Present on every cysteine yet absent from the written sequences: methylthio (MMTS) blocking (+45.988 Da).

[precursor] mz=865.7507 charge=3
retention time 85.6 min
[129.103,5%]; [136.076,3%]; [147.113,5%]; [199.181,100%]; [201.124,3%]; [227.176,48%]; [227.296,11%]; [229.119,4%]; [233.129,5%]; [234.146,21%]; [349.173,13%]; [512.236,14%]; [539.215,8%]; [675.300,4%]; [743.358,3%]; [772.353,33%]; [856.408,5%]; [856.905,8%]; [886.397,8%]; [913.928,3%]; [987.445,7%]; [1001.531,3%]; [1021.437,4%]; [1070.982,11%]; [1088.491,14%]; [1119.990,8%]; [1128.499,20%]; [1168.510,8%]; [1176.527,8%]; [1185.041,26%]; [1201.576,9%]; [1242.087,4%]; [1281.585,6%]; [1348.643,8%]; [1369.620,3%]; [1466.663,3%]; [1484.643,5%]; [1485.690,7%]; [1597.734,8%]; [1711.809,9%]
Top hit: IIIDSNNNPEHFLTTNPYYDSK (99%)
Molecular formula: C116H171N29O39
Intensity explained: 87%
Residues the ladder does not order: S5-N8, P9-E10
Labelled peaks:
m/z 129.103: y1-H2O
m/z 136.076: immonium Y
m/z 147.113: y1
m/z 199.181: a2
m/z 201.124: int ID-CO
m/z 227.176: b2
m/z 229.119: int ID
m/z 234.146: y2
m/z 349.173: y3
m/z 512.236: y4
m/z 539.215: int PYYD
m/z 675.300: y5
m/z 743.358: y12++
m/z 772.353: y6
m/z 856.408: y14++
m/z 856.905: y14++ isotope
m/z 886.397: y7
m/z 987.445: y8
m/z 1070.982: y18++
m/z 1088.491: y9
m/z 1119.990: y19-NH3++
m/z 1128.499: y19++
m/z 1176.527: y20-NH3++
m/z 1185.041: y20++
m/z 1201.576: y10
m/z 1348.643: y11
m/z 1597.734: y13-NH3
m/z 1711.809: y14

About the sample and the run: Sampled organism(s): Arabidopsis thaliana. Sample conditions: strain: Col-0; material: seedlings, 7-day-old; extract: streptavidin pull-down of biotinylated proteins, on-bead trypsin digest. Proteolytic enzyme: trypsin. MS instrument: Orbitrap Exploris 480 | fragmentation: HCD.